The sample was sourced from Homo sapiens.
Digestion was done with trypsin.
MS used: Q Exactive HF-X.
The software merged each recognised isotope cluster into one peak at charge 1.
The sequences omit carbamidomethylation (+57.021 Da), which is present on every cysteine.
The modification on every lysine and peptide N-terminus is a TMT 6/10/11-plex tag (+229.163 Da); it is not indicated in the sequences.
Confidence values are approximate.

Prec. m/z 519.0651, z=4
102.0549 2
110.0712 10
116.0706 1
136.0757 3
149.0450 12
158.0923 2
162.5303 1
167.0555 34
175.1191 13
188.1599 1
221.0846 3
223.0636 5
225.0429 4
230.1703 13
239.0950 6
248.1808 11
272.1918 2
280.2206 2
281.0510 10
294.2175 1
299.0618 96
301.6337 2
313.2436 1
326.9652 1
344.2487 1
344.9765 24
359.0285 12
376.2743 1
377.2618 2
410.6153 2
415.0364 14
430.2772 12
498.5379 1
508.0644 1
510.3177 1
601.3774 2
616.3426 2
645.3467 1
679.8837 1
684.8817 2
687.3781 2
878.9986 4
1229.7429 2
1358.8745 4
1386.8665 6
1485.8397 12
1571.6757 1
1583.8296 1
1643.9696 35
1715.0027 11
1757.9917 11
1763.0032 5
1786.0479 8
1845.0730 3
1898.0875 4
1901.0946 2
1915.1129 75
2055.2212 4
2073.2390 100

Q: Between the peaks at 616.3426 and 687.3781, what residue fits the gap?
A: It works out to 71.0355, which fits alanine (A) (residue mass 71.0371).

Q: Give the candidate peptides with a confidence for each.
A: KQGKQEAADAALR - very strong, 99%

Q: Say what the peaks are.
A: 102.0549 E immonium, 158.0923 y1-NH3, 175.1191 y1, 230.1703 tag ion, 294.2175 b1^2, 377.2618 b4^3, 430.2772 y4, 510.3177 b8^3, 616.3426 y6, 679.8837 y11^2, 687.3781 y7, 1358.8745 a6, 1386.8665 b6, 1643.9696 b9, 1715.0027 b10, 1786.0479 b11, 2073.2390 precursor

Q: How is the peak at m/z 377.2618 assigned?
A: The signal at m/z 377.2618 corresponds to b4^3, namely the first 4 residues (KQGK), charge 3+.